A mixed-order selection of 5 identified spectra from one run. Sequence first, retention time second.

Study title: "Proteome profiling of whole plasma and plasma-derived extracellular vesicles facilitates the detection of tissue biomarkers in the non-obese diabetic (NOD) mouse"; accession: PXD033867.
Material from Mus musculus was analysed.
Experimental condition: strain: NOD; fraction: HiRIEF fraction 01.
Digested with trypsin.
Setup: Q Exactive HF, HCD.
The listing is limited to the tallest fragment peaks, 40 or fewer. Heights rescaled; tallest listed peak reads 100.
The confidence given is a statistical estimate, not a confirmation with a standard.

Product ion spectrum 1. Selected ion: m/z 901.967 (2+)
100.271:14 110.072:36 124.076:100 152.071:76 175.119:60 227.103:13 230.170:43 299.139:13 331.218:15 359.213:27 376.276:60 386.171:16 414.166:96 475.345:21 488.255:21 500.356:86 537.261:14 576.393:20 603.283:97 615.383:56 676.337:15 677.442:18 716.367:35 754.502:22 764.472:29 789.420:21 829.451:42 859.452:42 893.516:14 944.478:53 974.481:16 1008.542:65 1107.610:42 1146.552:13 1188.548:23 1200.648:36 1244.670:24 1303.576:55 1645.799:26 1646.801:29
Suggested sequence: (tmt)-EEDLIDEDDILVR (confidence 99%)
Fragment assignments: 175.119 is y1 | 500.356 is y4 | 615.383 is y5 | 859.452 is y7 | 974.481 is y8 | 1200.648 is y10 | 359.213 is b1 | 488.255 is b2 | 603.283 is b3 | 716.367 is b4 | 829.451 is b5 | 944.478 is b6 | 1188.548 is b8 | 1303.576 is b9 | 331.218 is a1 | 230.170 is whole tag
Recorded at 47.3 min

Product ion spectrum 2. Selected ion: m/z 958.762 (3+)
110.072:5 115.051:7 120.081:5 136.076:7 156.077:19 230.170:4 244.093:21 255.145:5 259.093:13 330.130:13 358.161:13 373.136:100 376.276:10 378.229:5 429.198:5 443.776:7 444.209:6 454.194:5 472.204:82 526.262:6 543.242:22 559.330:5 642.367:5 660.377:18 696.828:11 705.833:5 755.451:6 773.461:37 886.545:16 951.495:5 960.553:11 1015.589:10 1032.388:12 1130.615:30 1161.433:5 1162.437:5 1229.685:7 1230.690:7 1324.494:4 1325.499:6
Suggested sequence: (tmt)-DLTTLLEDVSSM(ox)YEGC(cam)C(cam)EGDVVH (confidence 99%)
Fragment assignments: 156.077 is y1 | 255.145 is y2 | 526.262 is y5 | 1032.388 is y9 | 1161.433 is y10 | 1324.494 is y11 | 559.330 is b3 | 660.377 is b4 | 773.461 is b5 | 886.545 is b6 | 1015.589 is b7 | 1130.615 is b8 | 1229.685 is b9 | 642.367 is b4-H2O | 755.451 is b5-H2O | 358.161 is internal LED | 110.072 is immonium H | 136.076 is immonium Y | 230.170 is whole tag | 1162.437 is y10 isotope | 1230.690 is b9 isotope | 1325.499 is y11 isotope
Recorded at 58.9 min

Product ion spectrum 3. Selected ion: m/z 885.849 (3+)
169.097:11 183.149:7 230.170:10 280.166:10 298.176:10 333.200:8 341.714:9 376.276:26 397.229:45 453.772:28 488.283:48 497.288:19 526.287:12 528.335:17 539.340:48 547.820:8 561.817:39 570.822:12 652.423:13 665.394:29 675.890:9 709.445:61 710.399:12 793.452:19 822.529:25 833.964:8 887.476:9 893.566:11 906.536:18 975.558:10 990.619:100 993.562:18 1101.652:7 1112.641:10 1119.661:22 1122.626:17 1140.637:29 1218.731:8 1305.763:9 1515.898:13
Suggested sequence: (tmt)-AGGLHQLSFPLSVEPALGIYK(tmt) (confidence 99%)
Fragment assignments: 376.276 is y1 | 539.340 is y2 | 652.423 is y3 | 709.445 is y4 | 822.529 is y5 | 893.566 is y6 | 990.619 is y7 | 1119.661 is y8 | 1218.731 is y9 | 1305.763 is y10 | 1515.898 is y12 | 528.335 is b4 | 665.394 is b5 | 333.200 is b5++ | 793.452 is b6 | 397.229 is b6++ | 906.536 is b7 | 453.772 is b7++ | 993.562 is b8 | 497.288 is b8++ | 1140.637 is b9 | 570.822 is b9++ | 675.890 is b11++ | 1101.652 is y8-H2O | 1112.641 is y18-NH3++ | 975.558 is b8-H2O | 488.283 is b8-H2O++ | 1122.626 is b9-H2O | 561.817 is b9-H2O++ | 710.399 is b12-H2O++ | 169.097 is internal PA | 280.166 is internal PLS-H2O | 298.176 is internal PLS | 526.287 is internal PLSVE | 230.170 is whole tag
Recorded at 52.3 min

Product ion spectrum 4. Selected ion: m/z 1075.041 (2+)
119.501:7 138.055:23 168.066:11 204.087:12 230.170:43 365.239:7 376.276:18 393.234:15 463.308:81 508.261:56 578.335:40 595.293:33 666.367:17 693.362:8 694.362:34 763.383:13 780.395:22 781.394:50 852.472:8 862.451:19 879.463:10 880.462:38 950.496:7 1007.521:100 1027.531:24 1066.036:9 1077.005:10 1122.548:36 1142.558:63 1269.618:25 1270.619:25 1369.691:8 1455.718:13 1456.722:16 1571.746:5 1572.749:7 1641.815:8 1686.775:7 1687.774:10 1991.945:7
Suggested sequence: (tmt)-YDSVSVFN(deam)GAVSDDSK(tmt) (confidence 99%)
Fragment assignments: 376.276 is y1 | 463.308 is y2 | 578.335 is y3 | 693.362 is y4 | 780.395 is y5 | 879.463 is y6 | 950.496 is y7 | 1007.521 is y8 | 1122.548 is y9 | 1269.618 is y10 | 1455.718 is y12 | 1641.815 is y14 | 393.234 is b1 | 508.261 is b2 | 595.293 is b3 | 694.362 is b4 | 781.394 is b5 | 880.462 is b6 | 1027.531 is b7 | 1142.558 is b8 | 1270.619 is b10 | 1369.691 is b11 | 1456.722 is b12 | 1571.746 is b13 | 1686.775 is b14 | 763.383 is b5-H2O | 862.451 is b6-H2O | 365.239 is a1 | 666.367 is a4 | 852.472 is a6 | 1066.036 is parent-H2O++ | 230.170 is whole tag | 1572.749 is b13 isotope | 1687.774 is b14 isotope
Recorded at 43.4 min

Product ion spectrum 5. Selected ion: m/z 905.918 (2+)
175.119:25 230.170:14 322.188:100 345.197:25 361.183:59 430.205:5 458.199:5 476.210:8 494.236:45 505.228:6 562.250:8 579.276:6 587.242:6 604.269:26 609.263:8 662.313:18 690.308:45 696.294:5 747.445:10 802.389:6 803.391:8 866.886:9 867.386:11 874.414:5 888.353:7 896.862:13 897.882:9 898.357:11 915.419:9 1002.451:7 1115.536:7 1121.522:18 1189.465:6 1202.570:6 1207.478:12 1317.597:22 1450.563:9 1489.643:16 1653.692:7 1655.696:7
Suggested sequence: (tmt)-N(deam)C(cam)GQPQSLSN(deam)GDFR (confidence 99%)
Fragment assignments: 175.119 is y1 | 322.188 is y2 | 494.236 is y4 | 609.263 is y5 | 696.294 is y6 | 1121.522 is y10 | 345.197 is b1 | 505.228 is b2 | 562.250 is b3 | 690.308 is b4 | 915.419 is b6 | 1002.451 is b7 | 1115.536 is b8 | 1202.570 is b9 | 1317.597 is b10 | 1489.643 is b12 | 662.313 is a4 | 230.170 is whole tag
Recorded at 30.7 min